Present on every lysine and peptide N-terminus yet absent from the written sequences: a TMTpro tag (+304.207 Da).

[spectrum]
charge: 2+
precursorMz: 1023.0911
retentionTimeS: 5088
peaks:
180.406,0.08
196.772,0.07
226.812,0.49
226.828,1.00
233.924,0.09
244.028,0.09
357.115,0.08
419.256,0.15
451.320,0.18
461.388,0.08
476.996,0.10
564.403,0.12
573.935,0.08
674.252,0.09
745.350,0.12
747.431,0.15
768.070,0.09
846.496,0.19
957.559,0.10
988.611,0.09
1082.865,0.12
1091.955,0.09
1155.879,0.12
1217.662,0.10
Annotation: 451.320 [y1], 564.403 [y2], 957.559 [y5], 419.256 [b1], 747.431 [b4], 846.496 [b5], 1217.662 [b8]
Suggested sequence: NLSQVIEETYLK
Confidence: 99%
Formula: C80[13C]14H155N17[15N]4O28 | Share of listed intensity explained: 26% | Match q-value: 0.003 | Taxon: Bdellovibrio bacteriovorus | Stretches of unproven order: L2-Q4, I6-E7, T9-Y10

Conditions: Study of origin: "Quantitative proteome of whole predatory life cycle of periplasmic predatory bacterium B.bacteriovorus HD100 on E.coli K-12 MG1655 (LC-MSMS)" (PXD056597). organism=Bdellovibrio bacteriovorus HD100. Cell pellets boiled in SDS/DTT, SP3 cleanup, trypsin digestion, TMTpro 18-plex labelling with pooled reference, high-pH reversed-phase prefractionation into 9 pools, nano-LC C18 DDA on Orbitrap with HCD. Proteins were cut into peptides with trypsin. MS used: Orbitrap Fusion Lumos.